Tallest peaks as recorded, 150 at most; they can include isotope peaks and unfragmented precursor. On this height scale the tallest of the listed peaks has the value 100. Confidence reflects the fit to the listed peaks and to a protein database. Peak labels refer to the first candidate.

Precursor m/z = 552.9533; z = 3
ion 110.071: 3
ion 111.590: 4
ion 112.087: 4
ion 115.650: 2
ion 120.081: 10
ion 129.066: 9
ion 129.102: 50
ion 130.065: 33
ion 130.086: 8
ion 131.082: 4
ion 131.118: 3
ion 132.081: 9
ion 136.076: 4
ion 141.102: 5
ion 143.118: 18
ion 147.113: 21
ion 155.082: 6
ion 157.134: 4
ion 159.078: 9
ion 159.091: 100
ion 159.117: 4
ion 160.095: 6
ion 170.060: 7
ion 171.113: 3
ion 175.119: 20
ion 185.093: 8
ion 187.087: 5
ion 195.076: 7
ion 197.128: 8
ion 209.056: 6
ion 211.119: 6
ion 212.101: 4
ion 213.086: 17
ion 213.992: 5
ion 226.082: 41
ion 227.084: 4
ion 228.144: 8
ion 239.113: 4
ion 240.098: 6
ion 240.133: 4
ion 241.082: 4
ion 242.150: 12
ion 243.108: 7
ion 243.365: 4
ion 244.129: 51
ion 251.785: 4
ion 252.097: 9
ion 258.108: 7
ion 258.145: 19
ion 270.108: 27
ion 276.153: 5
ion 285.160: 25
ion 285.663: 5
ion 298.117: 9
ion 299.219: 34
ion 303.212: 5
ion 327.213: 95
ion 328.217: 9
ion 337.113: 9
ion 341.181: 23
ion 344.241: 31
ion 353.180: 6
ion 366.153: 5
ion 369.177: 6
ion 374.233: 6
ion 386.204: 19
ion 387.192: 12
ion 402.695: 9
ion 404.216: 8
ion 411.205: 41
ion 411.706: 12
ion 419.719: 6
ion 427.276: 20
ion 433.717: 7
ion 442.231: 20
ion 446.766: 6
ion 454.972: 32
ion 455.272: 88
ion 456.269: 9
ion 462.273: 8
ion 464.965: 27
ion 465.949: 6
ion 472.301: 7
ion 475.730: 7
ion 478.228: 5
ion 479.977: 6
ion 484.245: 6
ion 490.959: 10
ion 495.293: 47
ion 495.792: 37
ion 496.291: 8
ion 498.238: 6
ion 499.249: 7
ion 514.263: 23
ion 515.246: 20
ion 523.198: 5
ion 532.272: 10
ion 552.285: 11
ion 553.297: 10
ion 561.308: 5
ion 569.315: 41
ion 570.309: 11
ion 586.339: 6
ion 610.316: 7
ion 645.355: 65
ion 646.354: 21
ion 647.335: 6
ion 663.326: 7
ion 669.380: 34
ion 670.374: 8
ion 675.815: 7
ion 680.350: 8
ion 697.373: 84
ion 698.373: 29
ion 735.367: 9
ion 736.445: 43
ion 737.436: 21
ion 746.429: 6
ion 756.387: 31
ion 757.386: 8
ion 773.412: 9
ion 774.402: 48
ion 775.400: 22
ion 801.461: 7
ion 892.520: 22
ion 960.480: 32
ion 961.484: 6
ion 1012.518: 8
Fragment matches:
immonium R-NH3 112.087
y1-H2O 129.102
y1-NH3 130.086
int AV-CO 143.118
y1 147.113
immonium W 159.091
immonium W iso1 160.095
int AV 171.113
b2-NH3 211.119
b2 228.144
int QE-H2O 240.098
int LQ 242.150
int QN 243.108
int QE 258.108
y2-H2O 258.145
y2 276.153
b5++ 285.160
b5++ iso1 285.663
a3 299.219
b3 327.213
b3 iso1 328.217
y3-H2O 386.204
y3-NH3 387.192
y3 404.216
a4 427.276
b7-NH3++ 433.717
b7++ 442.231
b4 455.272
b8-NH3++ 498.238
int Q[Deamidated]LQQ 499.249
y4-H2O 514.263
y4-NH3 515.246
y4 532.272
b5 569.315
y5 645.355
y5 iso1 646.354
a6 669.380
b6-NH3 680.350
b6 697.373
b6 iso1 698.373
y6-H2O 756.387
y6-H2O iso1 757.386
y6 774.402
y6 iso1 775.400
y7 960.480
y7 iso1 961.484
Candidate: RAVQNQWQ[Deamidated]LQQEK
Certainty: near certain, 99%
Lower-ranked matches: -
Mods: deamidation on Q8; Intensity explained: 54%; Bond coverage: 11 of 12; Protein: Outer kinetochore KNL1 complex subunit ZWINT (ZWINT, O95229); Organism: Homo sapiens; Precursor neutral mass: 1655.838 Da; Order taken from the database: R1-A2

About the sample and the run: Species: Homo sapiens. Enzyme used for proteolysis: trypsin. Fragmentation was carried out by HCD.